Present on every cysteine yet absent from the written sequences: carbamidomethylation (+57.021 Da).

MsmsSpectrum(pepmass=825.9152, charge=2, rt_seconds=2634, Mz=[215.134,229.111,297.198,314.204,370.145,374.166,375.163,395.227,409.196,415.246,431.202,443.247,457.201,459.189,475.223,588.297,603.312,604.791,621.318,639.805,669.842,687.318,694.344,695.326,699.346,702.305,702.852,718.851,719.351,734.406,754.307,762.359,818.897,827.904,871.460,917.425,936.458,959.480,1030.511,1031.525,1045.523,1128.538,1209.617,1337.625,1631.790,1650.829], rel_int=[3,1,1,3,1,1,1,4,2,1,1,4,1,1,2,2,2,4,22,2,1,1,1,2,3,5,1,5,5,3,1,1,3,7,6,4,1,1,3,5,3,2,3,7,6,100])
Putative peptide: TIVEYSSHIPEFTK
Match probability: 99%
Precursor mass error: -8.6 ppm
Bonds covered: 8 of 13
Specificity: one end was not made by the enzyme
Order taken from the database: T1-I2, P10-E11, F12-K14
Annotated peaks: 215.134 -> b2; 314.204 -> b3; 374.166 -> internal PEF; 395.227 -> y3; 443.247 -> b4; 588.297 -> b5-H2O; 603.312 -> y5-H2O; 604.791 -> y10^2; 621.318 -> y5; 718.851 -> y12^2; 719.351 -> y12^2 isotope; 734.406 -> y6; 762.359 -> b7-H2O; 871.460 -> y7; 917.425 -> b8; 1030.511 -> b9; 1045.523 -> y9; 1337.625 -> y11; 1650.829 -> p

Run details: Enzyme used for proteolysis: trypsin.